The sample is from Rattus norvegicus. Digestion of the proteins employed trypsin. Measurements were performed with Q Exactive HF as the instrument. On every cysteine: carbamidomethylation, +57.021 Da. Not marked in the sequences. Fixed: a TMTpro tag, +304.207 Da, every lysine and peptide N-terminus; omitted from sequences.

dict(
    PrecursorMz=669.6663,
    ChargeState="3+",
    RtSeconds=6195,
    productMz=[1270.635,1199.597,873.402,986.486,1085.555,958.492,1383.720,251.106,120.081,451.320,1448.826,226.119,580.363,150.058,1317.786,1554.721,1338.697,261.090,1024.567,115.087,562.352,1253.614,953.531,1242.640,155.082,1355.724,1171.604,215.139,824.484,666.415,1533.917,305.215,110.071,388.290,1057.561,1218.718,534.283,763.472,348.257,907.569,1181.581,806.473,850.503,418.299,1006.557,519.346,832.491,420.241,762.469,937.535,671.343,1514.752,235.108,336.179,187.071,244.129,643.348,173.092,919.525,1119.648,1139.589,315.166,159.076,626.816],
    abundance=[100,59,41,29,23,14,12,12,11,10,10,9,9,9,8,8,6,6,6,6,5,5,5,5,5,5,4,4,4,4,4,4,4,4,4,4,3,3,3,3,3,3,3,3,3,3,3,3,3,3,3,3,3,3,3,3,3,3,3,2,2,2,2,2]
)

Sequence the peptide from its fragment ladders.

The precursor, m/z 669.6663 with charge state 3+, has neutral mass 2005.977 Da.

b ions: N-terminus first, starting mass one proton (1.007):
b1 420.241: +419.234 = D with the terminal +304.21
b2 534.283: +114.042 = N
b3 671.343: +137.060 = H
b5 873.402: +202.059 = a gap consistent with A + M, or D + S
b6 986.486: +113.084 = L/I
b7 1085.555: +99.069 = V
b8 1199.597: +114.042 = N
b9 1270.635: +71.038 = A
b10 1383.720: +113.085 = L/I
b11 1514.752: +131.032 = M
The last b ion falls 474.22 short of MH+ minus water, which corresponds to residues not identified by this step

Combined: DNH[202.059]LVNALM[474.22]. These steps give only the mass of each gap. Read L as L or I.

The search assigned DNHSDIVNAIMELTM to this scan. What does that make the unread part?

- SD: calculated 202.059, observed 202.059
- ELTM: calculated 474.215, observed 474.22
The whole peptide comes to 2005.977 Da, against 2005.977 measured.

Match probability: 99%
Explained peaks:
mz,ion
110.07,immonium H
150.06,y1
215.14,LT internal
251.11,y2
261.09,ME internal
305.22,whole tag
336.18,b3++
420.24,b1
534.28,b2
626.82,b9-H2O++
643.35,a3
671.34,b3
873.40,b5
958.49,a6
986.49,b6
1057.56,a7
1085.56,b7
1171.60,a8
1181.58,b8-H2O
1199.60,b8
1242.64,a9
1253.61,b9-NH3
1270.64,b9
1355.72,a10
1383.72,b10
1514.75,b11